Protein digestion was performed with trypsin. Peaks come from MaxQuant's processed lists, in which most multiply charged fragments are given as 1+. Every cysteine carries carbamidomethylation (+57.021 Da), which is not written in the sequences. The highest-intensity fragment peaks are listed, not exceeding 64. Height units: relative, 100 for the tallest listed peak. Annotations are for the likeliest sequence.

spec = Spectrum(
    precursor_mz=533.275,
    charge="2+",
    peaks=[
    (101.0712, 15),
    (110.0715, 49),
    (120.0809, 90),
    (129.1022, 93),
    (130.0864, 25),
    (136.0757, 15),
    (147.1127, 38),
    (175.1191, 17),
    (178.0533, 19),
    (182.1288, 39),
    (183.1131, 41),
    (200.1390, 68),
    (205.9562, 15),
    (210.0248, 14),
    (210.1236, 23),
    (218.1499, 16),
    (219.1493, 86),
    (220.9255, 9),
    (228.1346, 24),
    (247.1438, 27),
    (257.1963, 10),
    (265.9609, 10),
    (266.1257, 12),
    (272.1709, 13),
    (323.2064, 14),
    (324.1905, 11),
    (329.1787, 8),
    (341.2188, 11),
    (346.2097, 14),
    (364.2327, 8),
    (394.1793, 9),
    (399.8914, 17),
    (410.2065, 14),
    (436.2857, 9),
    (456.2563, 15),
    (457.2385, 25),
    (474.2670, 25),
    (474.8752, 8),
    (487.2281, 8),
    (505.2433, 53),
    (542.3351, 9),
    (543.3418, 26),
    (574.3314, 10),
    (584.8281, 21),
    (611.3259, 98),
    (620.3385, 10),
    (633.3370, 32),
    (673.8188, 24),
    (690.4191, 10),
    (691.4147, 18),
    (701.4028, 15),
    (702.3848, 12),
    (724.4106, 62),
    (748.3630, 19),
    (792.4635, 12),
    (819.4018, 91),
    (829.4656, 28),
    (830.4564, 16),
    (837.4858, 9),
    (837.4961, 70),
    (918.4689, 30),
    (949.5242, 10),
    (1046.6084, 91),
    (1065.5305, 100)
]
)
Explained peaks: 147.1127 y1, 505.2433 y4, 633.3370 y5, 748.3630 y6, 819.4018 y7, 410.2065 y7++, 918.4689 y8, 247.1438 b2, 129.1022 y1-H2O, 130.0864 y1-NH3, 487.2281 y4-H2O, 219.1493 a2, 120.0809 immonium F
Potential peptides:
- FVADKPTCK - almost certain
PTMs: only the fixed ones; Share of listed intensity explained: 33%; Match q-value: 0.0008; Measured neutral mass: 1064.535 Da